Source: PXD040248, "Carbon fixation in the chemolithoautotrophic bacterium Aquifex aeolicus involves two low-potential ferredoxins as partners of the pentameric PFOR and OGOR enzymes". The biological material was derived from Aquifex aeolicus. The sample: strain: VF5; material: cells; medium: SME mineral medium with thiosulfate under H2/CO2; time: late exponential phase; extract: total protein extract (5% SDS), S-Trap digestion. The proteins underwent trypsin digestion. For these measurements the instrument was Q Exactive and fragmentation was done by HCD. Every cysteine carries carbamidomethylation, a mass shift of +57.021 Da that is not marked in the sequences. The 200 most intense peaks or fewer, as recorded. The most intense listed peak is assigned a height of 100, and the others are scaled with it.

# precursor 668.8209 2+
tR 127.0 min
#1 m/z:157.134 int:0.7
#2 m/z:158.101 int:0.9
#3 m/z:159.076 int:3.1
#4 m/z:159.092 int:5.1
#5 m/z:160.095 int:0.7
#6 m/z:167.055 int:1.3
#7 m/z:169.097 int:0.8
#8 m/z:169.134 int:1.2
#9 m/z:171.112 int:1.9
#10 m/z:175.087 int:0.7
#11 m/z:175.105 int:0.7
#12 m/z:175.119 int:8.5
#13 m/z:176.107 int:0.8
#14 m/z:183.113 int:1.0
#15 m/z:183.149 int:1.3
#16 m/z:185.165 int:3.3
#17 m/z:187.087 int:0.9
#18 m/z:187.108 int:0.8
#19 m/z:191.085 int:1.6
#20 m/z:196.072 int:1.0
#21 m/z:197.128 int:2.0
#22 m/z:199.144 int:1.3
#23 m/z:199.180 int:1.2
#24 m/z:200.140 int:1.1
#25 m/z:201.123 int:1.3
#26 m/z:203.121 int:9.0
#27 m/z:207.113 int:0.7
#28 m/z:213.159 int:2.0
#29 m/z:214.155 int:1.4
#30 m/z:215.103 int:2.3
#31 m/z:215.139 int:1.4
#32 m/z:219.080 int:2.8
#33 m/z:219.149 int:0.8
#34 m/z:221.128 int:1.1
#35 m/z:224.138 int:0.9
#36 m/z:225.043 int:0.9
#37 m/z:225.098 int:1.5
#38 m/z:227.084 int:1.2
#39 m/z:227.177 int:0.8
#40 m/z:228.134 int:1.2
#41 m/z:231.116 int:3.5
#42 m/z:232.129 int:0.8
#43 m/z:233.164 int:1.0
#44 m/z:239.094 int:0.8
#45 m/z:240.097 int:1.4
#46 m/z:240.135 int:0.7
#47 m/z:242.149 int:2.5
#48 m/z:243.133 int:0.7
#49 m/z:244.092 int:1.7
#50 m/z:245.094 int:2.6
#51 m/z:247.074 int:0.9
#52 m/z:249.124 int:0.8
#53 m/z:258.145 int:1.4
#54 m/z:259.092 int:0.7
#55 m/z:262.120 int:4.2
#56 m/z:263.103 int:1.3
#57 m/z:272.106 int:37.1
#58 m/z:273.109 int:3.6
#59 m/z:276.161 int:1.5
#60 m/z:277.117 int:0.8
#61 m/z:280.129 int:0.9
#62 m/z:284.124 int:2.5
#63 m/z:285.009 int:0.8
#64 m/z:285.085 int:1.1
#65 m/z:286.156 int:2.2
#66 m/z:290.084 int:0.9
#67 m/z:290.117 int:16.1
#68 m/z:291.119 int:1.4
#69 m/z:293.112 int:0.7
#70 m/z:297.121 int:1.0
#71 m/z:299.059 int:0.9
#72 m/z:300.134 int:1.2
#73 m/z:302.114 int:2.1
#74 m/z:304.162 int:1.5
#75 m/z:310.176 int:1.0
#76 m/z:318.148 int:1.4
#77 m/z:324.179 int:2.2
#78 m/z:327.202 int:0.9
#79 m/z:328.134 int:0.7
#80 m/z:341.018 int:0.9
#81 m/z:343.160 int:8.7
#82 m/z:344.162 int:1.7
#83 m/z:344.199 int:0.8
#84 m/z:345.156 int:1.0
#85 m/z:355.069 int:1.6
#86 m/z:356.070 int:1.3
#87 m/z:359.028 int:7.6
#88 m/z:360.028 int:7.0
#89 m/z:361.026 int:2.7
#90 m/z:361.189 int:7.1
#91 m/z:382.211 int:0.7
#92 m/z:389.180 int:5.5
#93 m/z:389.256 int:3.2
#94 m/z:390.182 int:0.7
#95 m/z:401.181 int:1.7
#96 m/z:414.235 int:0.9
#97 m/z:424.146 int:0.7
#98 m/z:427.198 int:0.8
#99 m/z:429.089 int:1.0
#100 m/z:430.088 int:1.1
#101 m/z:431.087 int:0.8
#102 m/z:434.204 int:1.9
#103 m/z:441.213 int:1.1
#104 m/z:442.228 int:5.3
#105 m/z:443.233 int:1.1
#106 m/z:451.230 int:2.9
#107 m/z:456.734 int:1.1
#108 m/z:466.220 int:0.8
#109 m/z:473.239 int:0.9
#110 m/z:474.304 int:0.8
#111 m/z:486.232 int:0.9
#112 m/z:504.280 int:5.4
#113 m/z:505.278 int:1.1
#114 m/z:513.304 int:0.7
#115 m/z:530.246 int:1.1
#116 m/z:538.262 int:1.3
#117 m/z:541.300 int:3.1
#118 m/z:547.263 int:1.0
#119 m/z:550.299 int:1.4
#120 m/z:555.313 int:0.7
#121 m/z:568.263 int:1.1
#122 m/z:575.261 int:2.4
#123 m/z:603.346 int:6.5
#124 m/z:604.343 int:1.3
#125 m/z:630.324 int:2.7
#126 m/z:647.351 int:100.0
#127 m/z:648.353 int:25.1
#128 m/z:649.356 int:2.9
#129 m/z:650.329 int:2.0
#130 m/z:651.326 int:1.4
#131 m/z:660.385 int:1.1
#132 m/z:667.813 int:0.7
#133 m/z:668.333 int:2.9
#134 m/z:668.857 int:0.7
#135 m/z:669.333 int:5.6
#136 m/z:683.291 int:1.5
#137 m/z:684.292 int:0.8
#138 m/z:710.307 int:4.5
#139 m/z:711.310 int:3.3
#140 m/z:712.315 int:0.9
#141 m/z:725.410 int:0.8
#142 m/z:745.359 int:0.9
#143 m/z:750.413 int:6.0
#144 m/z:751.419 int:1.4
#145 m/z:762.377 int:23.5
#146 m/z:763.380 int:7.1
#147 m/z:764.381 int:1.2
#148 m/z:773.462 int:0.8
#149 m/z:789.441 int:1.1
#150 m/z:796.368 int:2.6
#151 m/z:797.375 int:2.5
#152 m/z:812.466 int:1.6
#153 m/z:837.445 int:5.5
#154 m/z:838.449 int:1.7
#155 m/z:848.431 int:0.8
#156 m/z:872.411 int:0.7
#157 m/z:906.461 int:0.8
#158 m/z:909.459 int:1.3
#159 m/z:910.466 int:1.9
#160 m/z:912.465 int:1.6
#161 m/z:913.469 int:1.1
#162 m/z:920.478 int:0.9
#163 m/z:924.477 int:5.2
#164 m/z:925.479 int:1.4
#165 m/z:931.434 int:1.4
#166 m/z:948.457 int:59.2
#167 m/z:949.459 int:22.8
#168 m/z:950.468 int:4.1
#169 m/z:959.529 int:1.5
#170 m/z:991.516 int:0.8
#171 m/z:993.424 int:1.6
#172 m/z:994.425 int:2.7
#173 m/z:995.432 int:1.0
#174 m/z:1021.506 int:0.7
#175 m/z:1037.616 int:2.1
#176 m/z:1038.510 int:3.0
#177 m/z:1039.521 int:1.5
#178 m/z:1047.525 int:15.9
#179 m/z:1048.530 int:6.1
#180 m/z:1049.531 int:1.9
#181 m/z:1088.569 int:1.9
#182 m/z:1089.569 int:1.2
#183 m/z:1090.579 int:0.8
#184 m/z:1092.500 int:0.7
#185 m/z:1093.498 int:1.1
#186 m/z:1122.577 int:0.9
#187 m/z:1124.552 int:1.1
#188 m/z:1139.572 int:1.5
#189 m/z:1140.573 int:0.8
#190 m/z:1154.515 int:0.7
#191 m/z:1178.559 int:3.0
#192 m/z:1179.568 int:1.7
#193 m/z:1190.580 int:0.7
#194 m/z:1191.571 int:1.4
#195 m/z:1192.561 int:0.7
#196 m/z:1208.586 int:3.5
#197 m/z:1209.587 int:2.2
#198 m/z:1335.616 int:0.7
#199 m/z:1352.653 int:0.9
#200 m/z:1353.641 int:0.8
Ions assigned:
- 647.351: y5
- 948.457: y7
- 272.106: b3-H2O
- 648.353: y5 M+1
- 762.377: y6
- 949.459: y7 M+1
- 290.117: b3
- 1047.525: y8
- 203.121: internal-MV-CO
- 175.119: y1
- 763.380: y6 M+1
- 1048.530: y8 M+1
- 159.092: imm(W)
- 262.120: a3
- 950.468: y7 M+2
- 273.109: b3-H2O M+1
- 231.116: internal-MV
- 159.076: b2
- 1178.559: y9
- 451.230: y3
- 649.356: y5 M+2
- 219.080: internal-SM
- 630.324: y5-NH3
- 575.261: b5
- 286.156: internal-VW
- 324.179: y5²⁺
- 302.114: internal-WD
- 197.128: internal-PV
- 1049.531: y8 M+2
- 434.204: y3-NH3
- 1179.568: y9 M+1
- 401.181: internal-VWD
- 191.085: internal-SM-CO
- 304.162: y2
- 291.119: b3 M+1
- 318.148: internal-SMV
- 550.299: y4
- 931.434: y7-NH3
- 169.134: internal-PV-CO
- 764.381: y6 M+2
- 473.239: internal-PVFE
- 466.220: y7-NH3²⁺
- 249.124: internal-FE-CO
- 277.117: internal-FE
- 344.199: internal-PVF
- 160.095: imm(W) M+1
Match: ASMVWDPVFER - 0.99
Modifications: none; Molecular formula: C61H89N15O17S; Monoisotopic mass: 1335.6282 Da; Precursor error: -0.7 ppm; Share of listed intensity explained: 61%; Protein: Fumarate hydratase (Fumarase) (fumB, O67654); Species: Aquifex aeolicus; Neutral mass: 1335.627 Da; Order not shown by the fragments: A1-S2
Probable second peptide in the scan: SHVDVGDPADVILDYEEK, 3+, precursor 667.65. Ions: b2 225.098, b5 538.262, y4 568.263, y5 683.291, b7 710.307, y6 796.368, y7 909.459, b10 993.424, b11 1092.500